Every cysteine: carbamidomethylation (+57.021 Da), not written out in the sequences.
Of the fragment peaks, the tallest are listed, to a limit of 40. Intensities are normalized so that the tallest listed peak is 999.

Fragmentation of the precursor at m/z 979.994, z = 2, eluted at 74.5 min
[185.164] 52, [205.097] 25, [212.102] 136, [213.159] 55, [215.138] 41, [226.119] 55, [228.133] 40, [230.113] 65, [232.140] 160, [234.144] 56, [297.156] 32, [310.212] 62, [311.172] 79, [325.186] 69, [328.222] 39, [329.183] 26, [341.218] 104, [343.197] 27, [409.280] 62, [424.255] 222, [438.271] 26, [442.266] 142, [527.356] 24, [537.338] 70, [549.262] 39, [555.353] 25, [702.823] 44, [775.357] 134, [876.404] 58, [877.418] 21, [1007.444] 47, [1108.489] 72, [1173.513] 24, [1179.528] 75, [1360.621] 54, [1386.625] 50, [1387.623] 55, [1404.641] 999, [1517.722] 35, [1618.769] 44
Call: IVQTLPQATMTPETTDGR
Probability: 0.99
Modified residues: none; Elemental formula: C82H139N23O30S; Bonds covered: 11 of 17; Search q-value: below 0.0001; Taxon: Ruegeria pomeroyi; Observed mass: 1957.973 Da
Assignments: {"1404.64": "y13", "424.26": "b4-18", "232.14": "y2", "442.27": "b4", "212.10": "int QT-18", "775.36": "y7", "341.22": "b3", "311.17": "int VQT-18", "1179.53": "y11", "1108.49": "y10", "537.34": "b5-18", "325.19": "int QTL-18", "230.11": "int QT", "876.40": "y8", "213.16": "b2", "1387.62": "y13-17", "226.12": "int PQ", "185.16": "a2", "1386.63": "y13-18", "1007.44": "y9", "1618.77": "y15", "702.82": "y13^2+", "215.14": "int TL", "228.13": "int VQ", "549.26": "y5", "1517.72": "y14", "297.16": "int PQA", "343.20": "int QTL", "329.18": "int VQT", "555.35": "b5", "527.36": "a5"}

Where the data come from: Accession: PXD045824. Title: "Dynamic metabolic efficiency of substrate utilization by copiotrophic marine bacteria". Organisms in this study: Alteromonas macleodii and Ruegeria pomeroyi DSS-3. Recorded for this sample: strain: DSS-3; material: cells; medium: acetate. Digestion of the proteins employed trypsin. The mass spectrometer was Orbitrap Fusion.